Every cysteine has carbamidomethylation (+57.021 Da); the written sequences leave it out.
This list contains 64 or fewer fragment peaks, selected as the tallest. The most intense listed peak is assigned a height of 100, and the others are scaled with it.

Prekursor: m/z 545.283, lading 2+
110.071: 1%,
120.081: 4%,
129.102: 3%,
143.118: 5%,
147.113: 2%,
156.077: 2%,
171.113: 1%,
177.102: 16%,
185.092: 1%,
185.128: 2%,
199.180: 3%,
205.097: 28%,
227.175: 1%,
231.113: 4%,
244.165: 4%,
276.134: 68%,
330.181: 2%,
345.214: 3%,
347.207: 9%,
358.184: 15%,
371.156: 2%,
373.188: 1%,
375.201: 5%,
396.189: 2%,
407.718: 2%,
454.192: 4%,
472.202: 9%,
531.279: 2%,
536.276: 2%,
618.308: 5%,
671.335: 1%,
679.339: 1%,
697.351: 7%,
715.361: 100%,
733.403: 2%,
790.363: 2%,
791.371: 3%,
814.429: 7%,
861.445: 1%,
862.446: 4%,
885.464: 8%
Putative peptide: GFAVPSGETPK 99%
Elemental formula: C49H76N12O16; Cleavages seen: 8 of 10; Neutral mass: 1088.551 Da
Labelled peaks: 147.113 is y1, 244.165 is y2, 345.214 is y3, 531.279 is y5, 618.308 is y6, 715.361 is y7, 358.184 is y7^2, 814.429 is y8, 407.718 is y8^2, 885.464 is y9, 205.097 is b2, 276.134 is b3, 375.201 is b4, 129.102 is y1-H2O, 697.351 is y7-H2O, 177.102 is a2, 347.207 is a4, 536.276 is precursor-H2O^2, 143.118 is int(AV-CO), 171.113 is int(AV), 185.092 is int(PS), 371.156 is int(PSGE), 472.202 is int(PSGET), 120.081 is imm. F

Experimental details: Conditions of this sample: run type: standard; material: synthetic tryptic peptide pool. Fragmentation: HCD; instrument: Orbitrap Fusion ETD. The sample consists of synthetic peptides.